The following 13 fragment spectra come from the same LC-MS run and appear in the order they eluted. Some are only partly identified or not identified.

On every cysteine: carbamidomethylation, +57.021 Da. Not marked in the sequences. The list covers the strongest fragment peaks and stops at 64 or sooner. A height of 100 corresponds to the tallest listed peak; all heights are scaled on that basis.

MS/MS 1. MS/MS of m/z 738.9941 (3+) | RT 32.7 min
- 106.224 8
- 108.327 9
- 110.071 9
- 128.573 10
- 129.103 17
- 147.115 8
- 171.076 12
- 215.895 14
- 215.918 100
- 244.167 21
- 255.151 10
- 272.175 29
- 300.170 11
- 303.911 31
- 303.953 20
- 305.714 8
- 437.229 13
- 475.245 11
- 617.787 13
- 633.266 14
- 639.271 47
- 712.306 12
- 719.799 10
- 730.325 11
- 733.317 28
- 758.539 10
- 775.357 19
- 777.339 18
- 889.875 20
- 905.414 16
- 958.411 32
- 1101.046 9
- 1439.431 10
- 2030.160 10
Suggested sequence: WLHSGRGDDASEEGQN(deam)GSSPK
Assignment confidence: good
PTMs: deamidation on N16
Precursor mass error: +1.4 ppm
Explained intensity: 45%
Stretches of unproven order: W1-L2, S4-E13, G14-N16, G17-S19
Ion assignments: y19+++ (639.271), y19++ (958.411), a2 (272.175), precursor-NH3+++ (733.317), y2 (244.167), y18++ (889.875), y8 (775.357), y1-H2O (129.103), b3 (437.229), b13-NH3++ (712.306), y5 (475.245), b2 (300.170), imm. H (110.071), y1 (147.115)

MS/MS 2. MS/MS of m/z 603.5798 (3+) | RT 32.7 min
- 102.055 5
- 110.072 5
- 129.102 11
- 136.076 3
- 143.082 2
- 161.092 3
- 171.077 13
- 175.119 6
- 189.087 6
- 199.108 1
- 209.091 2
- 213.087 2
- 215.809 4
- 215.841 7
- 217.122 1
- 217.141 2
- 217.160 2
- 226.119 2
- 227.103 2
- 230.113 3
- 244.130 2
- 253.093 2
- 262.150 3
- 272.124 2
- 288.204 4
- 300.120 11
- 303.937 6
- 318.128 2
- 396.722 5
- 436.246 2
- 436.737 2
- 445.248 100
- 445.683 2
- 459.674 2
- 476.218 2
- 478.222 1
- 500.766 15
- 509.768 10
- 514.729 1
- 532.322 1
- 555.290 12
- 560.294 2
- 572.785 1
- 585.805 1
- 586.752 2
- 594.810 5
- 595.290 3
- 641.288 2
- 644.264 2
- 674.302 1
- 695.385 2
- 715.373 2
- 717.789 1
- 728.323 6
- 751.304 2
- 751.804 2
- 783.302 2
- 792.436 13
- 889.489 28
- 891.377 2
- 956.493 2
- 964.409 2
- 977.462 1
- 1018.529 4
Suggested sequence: DKMM(ox)N(deam)GSHYSYSESR
Assignment confidence: fair
Not ruled out: DKM(ox)MN(deam)GSHYSYSESR (speculative)
The fragments leave the site open.
Ion assignments, taking the likeliest candidate: y1 (175.119), y6 (728.323), imm. E (102.055), imm. H (110.072), imm. Y (136.076), y2 (262.150), y10++ (586.752), b2-H2O (226.119), b4-NH3++ (253.093), y13++ (783.302), y13-CH4SO++ iso1 (751.804), y7 (891.377), y11++ (644.264), b2-NH3 (227.103), y13-CH4SO++ (751.304), y5 (641.288), b2 (244.130), b8++ (459.674), y4 (478.222), y8++ (514.729), y12++ (717.789)

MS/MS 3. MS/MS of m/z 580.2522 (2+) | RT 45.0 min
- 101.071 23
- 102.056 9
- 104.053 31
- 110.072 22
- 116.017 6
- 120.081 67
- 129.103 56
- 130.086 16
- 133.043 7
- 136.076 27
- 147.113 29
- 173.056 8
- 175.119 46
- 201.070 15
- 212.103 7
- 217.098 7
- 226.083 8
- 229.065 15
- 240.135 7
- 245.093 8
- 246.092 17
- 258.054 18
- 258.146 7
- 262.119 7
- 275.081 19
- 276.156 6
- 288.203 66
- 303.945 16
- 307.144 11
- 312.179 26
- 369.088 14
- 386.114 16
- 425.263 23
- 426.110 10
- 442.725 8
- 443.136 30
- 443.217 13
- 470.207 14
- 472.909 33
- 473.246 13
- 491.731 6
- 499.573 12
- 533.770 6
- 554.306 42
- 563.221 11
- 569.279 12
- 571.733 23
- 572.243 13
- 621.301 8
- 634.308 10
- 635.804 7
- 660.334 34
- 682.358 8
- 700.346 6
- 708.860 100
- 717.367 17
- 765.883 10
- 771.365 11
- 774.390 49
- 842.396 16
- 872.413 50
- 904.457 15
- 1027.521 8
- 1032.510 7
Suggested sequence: CNQ(-nh3)GYELHR
Assignment confidence: fair
Ion assignments: y6 (774.390), y1 (175.119), y4 (554.306), b4 (443.136), imm. Y (136.076), y2 (312.179), y3 (425.263), imm. H (110.072), b2 (275.081), b2-NH3 (258.054), y5 (717.367), b3 (386.114), b3-NH3 (369.088), y7++ (443.217), b4-NH3 (426.110), imm. E (102.056), a1 (133.043), y5-NH3 (700.346)

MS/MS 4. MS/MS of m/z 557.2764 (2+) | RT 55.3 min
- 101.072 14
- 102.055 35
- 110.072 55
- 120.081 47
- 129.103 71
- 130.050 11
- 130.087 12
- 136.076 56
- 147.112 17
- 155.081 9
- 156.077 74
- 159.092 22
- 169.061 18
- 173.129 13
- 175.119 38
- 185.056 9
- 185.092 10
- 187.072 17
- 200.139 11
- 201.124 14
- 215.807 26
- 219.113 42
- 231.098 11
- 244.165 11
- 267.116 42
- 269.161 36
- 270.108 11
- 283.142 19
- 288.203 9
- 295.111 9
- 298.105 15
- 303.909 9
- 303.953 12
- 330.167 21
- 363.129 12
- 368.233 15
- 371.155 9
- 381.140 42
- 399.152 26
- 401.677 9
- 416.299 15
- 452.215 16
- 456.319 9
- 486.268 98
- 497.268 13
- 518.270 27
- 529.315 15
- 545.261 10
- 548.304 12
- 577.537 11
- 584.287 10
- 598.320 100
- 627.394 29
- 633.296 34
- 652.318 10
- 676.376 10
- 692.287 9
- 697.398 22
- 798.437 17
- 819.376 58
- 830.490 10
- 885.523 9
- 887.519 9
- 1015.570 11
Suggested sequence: EGETVTEVIH
Assignment confidence: firm
PTMs: none
Precursor mass error: +2.9 ppm
Explained intensity: 29%
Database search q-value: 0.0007
Stretches of unproven order: E1-G2, T4-V5
Ion assignments: y5 (598.320), y1 (156.077), imm. H (110.072), y2 (269.161), a1 (102.055), b4-H2O (399.152), internal ETV (330.167), b2-H2O (169.061), y7 (798.437), b2 (187.072), b3-H2O (298.105), y3 (368.233), y4 (497.268)

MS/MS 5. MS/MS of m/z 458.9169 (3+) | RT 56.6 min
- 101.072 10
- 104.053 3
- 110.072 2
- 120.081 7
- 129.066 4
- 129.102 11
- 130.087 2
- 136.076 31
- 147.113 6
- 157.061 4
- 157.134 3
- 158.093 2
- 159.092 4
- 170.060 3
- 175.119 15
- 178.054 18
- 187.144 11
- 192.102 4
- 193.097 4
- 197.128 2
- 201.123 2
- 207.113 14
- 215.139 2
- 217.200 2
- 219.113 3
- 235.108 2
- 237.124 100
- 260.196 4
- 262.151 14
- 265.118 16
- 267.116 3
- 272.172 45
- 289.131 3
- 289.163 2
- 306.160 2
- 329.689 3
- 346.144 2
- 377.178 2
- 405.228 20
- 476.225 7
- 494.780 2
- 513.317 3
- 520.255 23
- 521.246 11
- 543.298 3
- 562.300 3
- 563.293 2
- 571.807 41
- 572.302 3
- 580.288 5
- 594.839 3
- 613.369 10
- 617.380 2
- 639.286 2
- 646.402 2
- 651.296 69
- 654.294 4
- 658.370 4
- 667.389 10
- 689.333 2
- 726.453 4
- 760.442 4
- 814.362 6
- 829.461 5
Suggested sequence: TIRLELQGSN(deam)SR
Assignment confidence: speculative
Not ruled out: TIRLELQ(deam)GSNSR (speculative)
The fragments leave the site open.
Ion assignments, taking the likeliest candidate: y1 (175.119), y2 (262.151), a2 (187.144), b5 (613.369), imm. Q (101.072), b6 (726.453), y1-NH3 (158.093), y3 (377.178), b2 (215.139), b2-H2O (197.128)

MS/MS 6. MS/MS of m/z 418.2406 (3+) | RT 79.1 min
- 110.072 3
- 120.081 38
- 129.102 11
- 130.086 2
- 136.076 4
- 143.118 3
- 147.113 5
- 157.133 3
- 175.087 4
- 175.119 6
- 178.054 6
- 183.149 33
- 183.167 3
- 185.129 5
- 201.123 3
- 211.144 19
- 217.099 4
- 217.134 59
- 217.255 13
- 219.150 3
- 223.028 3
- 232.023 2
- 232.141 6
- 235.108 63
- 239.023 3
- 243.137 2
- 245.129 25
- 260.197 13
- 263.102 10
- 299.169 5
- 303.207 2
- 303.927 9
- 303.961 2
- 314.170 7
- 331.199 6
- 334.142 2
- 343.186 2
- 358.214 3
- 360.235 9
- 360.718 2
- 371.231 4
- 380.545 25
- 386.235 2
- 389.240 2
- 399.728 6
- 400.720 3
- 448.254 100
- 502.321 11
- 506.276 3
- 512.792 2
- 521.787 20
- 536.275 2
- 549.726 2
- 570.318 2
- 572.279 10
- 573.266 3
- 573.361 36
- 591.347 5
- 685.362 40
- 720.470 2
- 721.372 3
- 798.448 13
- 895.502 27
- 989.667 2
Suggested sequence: LPFPIID(-h2o)DKGR
Assignment confidence: tentative
Not ruled out: LPFPIIDD(-h2o)KGR (tentative)
The fragments leave the site open.
Ion assignments, taking the likeliest candidate: y8++ (448.254), internal PF-CO (217.134), y6 (685.362), imm. F (120.081), a2 (183.149), y8 (895.502), internal PF (245.129), y10+++ (380.545), y9++ (521.787), b2 (211.144), y7 (798.448), y5 (572.279), y3 (360.235), y7++ (399.728), y1 (175.119), y2 (232.141), b3 (358.214), y6++ (343.186), y10++ (570.318), internal PIID(-h2o)D (536.275)

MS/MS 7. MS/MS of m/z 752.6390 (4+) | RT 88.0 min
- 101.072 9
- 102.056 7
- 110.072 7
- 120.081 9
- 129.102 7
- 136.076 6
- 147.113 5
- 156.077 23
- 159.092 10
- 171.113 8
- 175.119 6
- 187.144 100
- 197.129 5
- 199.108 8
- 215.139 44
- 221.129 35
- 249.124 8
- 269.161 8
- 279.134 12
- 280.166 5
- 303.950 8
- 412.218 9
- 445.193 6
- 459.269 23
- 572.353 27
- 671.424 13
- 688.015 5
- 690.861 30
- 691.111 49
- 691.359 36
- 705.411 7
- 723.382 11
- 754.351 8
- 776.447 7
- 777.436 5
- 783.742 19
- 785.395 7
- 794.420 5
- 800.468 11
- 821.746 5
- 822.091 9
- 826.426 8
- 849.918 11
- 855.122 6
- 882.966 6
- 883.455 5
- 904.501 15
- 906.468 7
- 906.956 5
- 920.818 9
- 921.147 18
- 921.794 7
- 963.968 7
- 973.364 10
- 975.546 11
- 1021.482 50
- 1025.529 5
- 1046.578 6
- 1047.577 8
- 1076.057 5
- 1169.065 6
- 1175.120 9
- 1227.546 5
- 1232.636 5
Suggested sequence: EIAEAIKN(deam)HEELKVDEETQEVLGNLR
Assignment confidence: speculative
Not ruled out: EIAEAIKNHEELKVDEETQEVLGNLR isolated at M+1 (speculative)
The extra dalton could be deamidation or an isotope peak.
Ion assignments, taking the likeliest candidate: a2 (215.139), y5 (572.353), y4 (459.269), y6 (671.424), y7 (800.468), imm. Q (101.072), imm. H (110.072), a1 (102.056), b20++ (1169.065), y1 (175.119), b14-H2O++ (794.420)

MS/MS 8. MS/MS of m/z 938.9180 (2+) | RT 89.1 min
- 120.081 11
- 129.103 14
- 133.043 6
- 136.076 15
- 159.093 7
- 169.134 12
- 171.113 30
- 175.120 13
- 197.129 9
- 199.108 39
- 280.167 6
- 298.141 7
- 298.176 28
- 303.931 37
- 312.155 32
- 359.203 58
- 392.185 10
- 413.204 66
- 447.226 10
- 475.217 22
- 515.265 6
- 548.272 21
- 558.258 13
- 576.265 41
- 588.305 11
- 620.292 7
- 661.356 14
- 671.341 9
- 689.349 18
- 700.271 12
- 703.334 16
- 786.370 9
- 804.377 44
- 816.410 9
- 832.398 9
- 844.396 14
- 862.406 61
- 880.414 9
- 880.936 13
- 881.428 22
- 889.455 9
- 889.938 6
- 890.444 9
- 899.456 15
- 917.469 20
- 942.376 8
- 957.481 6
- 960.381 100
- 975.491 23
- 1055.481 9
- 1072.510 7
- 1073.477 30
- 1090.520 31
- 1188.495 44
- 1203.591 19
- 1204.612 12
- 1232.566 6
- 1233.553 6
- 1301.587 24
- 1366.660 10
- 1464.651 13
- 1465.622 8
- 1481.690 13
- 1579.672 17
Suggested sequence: TPVDYIDLPYSSS(ph)PSR
Assignment confidence: good
Not ruled out: TPVDYIDLPYSS(ph)SPSR (speculative)
The fragments leave the site open.
PTMs: phosphorylation on S13
Precursor mass error: -4.1 ppm
Explained intensity: 81%
Stretches of unproven order: T1-P2, P9-Y10, S11-S13, P14-S15
Ion assignments, taking the likeliest candidate: y8 (960.381), b4 (413.204), y8-H3PO4 (862.406), y3 (359.203), y10 (1188.495), b7 (804.377), b5 (576.265), b2 (199.108), internal PVD (312.155), y10-H3PO4 (1090.520), a2 (171.113), y9 (1073.477), b3 (298.176), y11 (1301.587), y9-H3PO4 (975.491), internal PVDY (475.217), a5 (548.272), b8 (917.469), y11-H3PO4 (1203.591), b6 (689.349), y13 (1579.672), internal PVDYID (703.334), imm. Y (136.076), b8-H2O (899.456), a6 (661.356), y12 (1464.651), y13-H3PO4 (1481.690), b5-H2O (558.258), y1 (175.120), y6 (700.271), internal PV-CO (169.134), internal PVDYI (588.305), internal DYI (392.185), y12-H3PO4 (1366.660), internal PV (197.129), precursor-H3PO4++ iso1 (890.444), b7-H2O (786.370), b6-H2O (671.341), y8-H2O (942.376), b3-H2O (280.167), precursor-H3PO4++ (889.938), y5-H3PO4 (515.265)

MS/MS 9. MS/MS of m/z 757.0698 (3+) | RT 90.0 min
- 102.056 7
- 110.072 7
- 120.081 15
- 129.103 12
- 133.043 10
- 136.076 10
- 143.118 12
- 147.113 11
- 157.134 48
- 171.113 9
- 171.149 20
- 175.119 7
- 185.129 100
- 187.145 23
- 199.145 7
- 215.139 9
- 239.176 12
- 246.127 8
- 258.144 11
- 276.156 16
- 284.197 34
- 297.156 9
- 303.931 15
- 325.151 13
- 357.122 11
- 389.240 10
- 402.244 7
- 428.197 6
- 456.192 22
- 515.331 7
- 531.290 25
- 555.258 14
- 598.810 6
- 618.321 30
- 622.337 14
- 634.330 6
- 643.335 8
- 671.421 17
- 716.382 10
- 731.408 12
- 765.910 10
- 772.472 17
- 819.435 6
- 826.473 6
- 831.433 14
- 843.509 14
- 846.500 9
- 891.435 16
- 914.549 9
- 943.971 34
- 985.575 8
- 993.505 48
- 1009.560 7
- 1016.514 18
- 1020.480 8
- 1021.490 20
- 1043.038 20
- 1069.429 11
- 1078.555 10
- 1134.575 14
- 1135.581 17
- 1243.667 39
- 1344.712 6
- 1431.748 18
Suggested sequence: LAVVN(-nh3)GAMVSTPHYSSGLLIEK
Assignment confidence: fair
Ion assignments: b2 (185.129), y19++ (993.505), a2 (157.134), y11 (1243.667), y18++ (943.971), b3 (284.197), y20++ (1043.038), internal VV-CO (171.149), y13 (1431.748), y2 (276.156), y15++ (831.433), y11++ (622.337), internal VN(-nh3)GA (325.151), internal AV-CO (143.118), y1-H2O (129.103), y1 (147.113), internal N(-nh3)GAM (357.122), y2-H2O (258.144), imm. Y (136.076), y13++ (716.382), y14++ (765.910), y21++ (1078.555), y3 (389.240), internal AV (171.113), y8 (846.500), imm. E (102.056), imm. H (110.072), internal VV (199.145), y9 (1009.560), y12 (1344.712)

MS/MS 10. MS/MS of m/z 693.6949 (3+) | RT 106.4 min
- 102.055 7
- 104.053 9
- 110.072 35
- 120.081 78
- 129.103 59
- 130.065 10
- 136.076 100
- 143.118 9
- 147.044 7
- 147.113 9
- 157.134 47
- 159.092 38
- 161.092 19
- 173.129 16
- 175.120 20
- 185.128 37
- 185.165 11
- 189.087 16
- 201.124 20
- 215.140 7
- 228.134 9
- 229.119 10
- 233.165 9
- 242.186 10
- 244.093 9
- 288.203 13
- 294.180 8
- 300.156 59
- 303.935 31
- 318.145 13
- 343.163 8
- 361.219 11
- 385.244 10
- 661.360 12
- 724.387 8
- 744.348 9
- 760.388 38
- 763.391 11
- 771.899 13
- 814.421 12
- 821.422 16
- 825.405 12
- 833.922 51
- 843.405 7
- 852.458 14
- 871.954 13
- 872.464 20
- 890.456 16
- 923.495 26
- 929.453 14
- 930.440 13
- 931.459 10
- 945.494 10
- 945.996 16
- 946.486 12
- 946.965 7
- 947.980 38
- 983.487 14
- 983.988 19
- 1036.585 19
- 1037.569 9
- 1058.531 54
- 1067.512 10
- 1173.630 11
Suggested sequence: LADLFGW(diox)AHLANTYISVR
Assignment confidence: good
PTMs: dioxidation on W7
Precursor mass error: +2.1 ppm
Explained intensity: 56%
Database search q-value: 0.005
Stretches of unproven order: G6-A8, N12-I15, S16-V17
Ion assignments: imm. Y (136.076), imm. F (120.081), b3 (300.156), y14++ (833.922), a2 (157.134), y13++ (760.388), y16++ (947.980), imm. W (159.092), b2 (185.128), imm. H (110.072), y8 (923.495), internal IS (201.124), y1 (175.120), y17++ iso1 (983.988), y9 (1036.585), y15++ (890.456), internal IS-CO (173.129), y17++ (983.487), y7 (852.458), y14-NH3++ (825.405), y10 (1173.630), y3 (361.219), internal DL (229.119)

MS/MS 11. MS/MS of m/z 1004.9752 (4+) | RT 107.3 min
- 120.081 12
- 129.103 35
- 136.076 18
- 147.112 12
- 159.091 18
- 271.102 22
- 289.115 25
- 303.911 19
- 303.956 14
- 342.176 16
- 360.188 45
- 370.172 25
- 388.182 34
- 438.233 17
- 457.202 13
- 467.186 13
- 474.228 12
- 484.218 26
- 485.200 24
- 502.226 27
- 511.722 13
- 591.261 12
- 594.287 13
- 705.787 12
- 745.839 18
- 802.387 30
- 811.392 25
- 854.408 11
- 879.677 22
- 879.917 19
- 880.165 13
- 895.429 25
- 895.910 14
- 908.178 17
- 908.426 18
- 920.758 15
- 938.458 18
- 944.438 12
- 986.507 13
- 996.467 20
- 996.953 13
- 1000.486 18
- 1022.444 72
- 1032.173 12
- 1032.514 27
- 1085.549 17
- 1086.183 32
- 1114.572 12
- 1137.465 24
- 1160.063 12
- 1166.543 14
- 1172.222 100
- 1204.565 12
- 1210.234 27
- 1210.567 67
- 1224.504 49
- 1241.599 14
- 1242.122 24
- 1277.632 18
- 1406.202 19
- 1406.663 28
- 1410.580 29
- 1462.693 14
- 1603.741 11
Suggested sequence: SGSGVNPYCGLIEEAYGLDKIEFLQSHEN(deam)QEIYQK
Assignment confidence: fair
Not ruled out: SGSGVNPYCGLIEEAYGLDKIEFLQSHENQ(deam)EIYQK (speculative); SGSGVNPYCGLIEEAYGLDKIEFLQ(deam)SHENQEIYQK (speculative)
The fragments leave the site open.
Ion assignments, taking the likeliest candidate: y30+++ (1210.567), a5 (360.188), y1-H2O (129.103), b5 (388.182), y23++ (1406.663), y26+++ (1032.514), b6 (502.226), b6-H2O (484.218), b5-H2O (370.172), b4 (289.115), y20++ (1242.122), b6-NH3 (485.200), b4-H2O (271.102), precursor-H2O++++ (1000.486), imm. Y (136.076), y21++ (1277.632), y3 (438.233), b23-H2O++ (1241.599), b28+++ (1032.173), a6 (474.228), imm. F (120.081), internal PYCGL (591.261), y1 (147.112)

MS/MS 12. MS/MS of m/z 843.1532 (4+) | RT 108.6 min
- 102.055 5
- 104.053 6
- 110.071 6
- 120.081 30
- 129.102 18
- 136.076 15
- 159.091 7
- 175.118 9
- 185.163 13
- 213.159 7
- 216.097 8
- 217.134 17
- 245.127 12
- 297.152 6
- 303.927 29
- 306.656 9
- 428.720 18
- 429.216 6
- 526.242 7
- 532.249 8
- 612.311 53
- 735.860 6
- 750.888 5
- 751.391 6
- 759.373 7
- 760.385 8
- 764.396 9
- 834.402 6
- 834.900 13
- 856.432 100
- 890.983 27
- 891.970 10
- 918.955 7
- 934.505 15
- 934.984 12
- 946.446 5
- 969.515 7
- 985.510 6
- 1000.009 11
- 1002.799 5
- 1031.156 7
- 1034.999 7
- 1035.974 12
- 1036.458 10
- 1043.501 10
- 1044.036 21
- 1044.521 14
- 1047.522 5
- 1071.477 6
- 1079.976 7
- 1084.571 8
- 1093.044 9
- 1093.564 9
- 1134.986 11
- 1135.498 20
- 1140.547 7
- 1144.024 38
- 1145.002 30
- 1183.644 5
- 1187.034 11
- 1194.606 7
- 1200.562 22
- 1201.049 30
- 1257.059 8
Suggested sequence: VIWDHLSTMYDMQ(deam)ALHESEILPFPNPER
Assignment confidence: fair
Ion assignments: y7 (856.432), y5 (612.311), y19++ (1144.024), imm. F (120.081), b20++ (1201.049), y20-H2O++ (1200.562), b19-H2O++ (1135.498), y7++ (428.720), internal PF-CO (217.134), imm. Y (136.076), a2 (185.163), internal PF (245.127), b17++ (1036.458), y5++ (306.656), b6 (764.396), y1 (175.118), b2 (213.159), y10-NH3 (1194.606), b18++ (1079.976), imm. W (159.091), y8 (969.515), y6 (759.373), imm. M (104.053), b18-NH3++ (1071.477), imm. H (110.071), imm. E (102.055)

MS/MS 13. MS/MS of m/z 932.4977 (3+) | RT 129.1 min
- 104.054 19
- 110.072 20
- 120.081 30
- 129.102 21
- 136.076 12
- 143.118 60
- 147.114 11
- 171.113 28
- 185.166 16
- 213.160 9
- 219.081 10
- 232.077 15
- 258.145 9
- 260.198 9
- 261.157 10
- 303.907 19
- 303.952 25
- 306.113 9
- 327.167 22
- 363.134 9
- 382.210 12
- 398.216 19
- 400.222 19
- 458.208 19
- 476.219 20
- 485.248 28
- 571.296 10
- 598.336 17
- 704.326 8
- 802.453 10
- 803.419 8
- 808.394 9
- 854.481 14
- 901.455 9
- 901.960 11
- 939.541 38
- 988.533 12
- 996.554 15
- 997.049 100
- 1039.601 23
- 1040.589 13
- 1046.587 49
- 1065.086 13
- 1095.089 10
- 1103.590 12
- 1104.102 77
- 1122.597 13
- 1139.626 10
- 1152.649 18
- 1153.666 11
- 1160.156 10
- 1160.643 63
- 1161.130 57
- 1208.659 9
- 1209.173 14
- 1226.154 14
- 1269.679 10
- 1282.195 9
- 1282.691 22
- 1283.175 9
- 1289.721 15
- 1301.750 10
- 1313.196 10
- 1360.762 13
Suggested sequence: GISSMLDVN(deam)GLFSLAHITQLVLSHNK
Assignment confidence: firm
PTMs: deamidation on N9
Precursor mass error: +0.9 ppm
Explained intensity: 67%
Stretches of unproven order: G1-I2, G10-L11, F12-L14, H16-I17, T18-V21
Ion assignments: y18++ (997.049), y20++ (1104.102), y21++ (1160.643), a2 (143.118), y19++ (1046.587), y17++ (939.541), imm. F (120.081), b2 (171.113), y4 (485.248), y9 (1039.601), b4-H2O (327.167), y1-H2O (129.102), b5 (476.219), imm. H (110.072), y3 (398.216), b5-H2O (458.208), imm. M (104.054), y5 (598.336), internal LV-CO (185.166), y11 (1289.721), y22++ (1226.154), y15++ (854.481), y12 (1360.762), y18-NH3++ (988.533), y1 (147.114), y23++ (1269.679), y24++ (1313.196), y20-H2O++ (1095.089), internal SM (219.081), b6-H2O (571.296), y2 (261.157), internal SSM (306.113), b3 (258.145), internal LV (213.160), b7 (704.326)

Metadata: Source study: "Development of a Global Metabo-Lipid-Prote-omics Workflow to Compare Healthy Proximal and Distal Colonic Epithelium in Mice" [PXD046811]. Sample species: Mus musculus. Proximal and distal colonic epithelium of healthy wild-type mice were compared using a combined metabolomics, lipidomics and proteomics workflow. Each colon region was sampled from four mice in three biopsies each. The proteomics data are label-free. Recorded for this sample: genotype: wild type; health: healthy. Protein cleavage by trypsin. Mass spectrometer: Q Exactive HF-X. Fragmentation method: HCD.